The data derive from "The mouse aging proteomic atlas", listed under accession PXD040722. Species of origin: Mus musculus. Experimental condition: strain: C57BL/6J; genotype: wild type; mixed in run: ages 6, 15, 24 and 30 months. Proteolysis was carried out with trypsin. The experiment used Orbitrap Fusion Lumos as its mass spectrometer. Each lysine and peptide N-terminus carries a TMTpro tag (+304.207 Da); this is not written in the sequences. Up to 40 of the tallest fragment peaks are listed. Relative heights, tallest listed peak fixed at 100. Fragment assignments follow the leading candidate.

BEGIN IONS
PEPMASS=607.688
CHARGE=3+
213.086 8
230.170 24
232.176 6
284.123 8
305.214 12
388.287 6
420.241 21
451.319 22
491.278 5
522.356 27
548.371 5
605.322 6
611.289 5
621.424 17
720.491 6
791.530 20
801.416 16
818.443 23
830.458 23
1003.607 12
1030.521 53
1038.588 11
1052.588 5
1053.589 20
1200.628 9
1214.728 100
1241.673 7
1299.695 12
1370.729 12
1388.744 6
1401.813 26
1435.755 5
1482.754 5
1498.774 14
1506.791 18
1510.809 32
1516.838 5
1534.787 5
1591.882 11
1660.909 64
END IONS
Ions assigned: {"213.086": "internal PD", "284.123": "internal PDA", "305.214": "cleaved tag", "420.241": "b(1)", "451.319": "y(1)", "491.278": "b(2)", "522.356": "y(2)", "605.322": "b(3)", "621.424": "y(3)", "720.491": "y(4)", "791.530": "y(5)", "801.416": "b(5)-NH3", "818.443": "b(5)", "1003.607": "y(7)", "1030.521": "b(7)", "1200.628": "b(9)", "1299.695": "b(10)", "1370.729": "b(11)", "1401.813": "y(11)"}
ID: DANGRPDAVVAK
Assignment confidence: 99%
Modified residues: only the fixed ones | Formula: C66[13C]14H135N19[15N]4O24 | Calculated mass: 1820.0401 Da | Share of listed intensity explained: 45% | Bond coverage: 9 of 11 | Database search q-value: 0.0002 | Observed mass: 1820.042 Da | Stretches of unproven order: G4-R5, P6-D7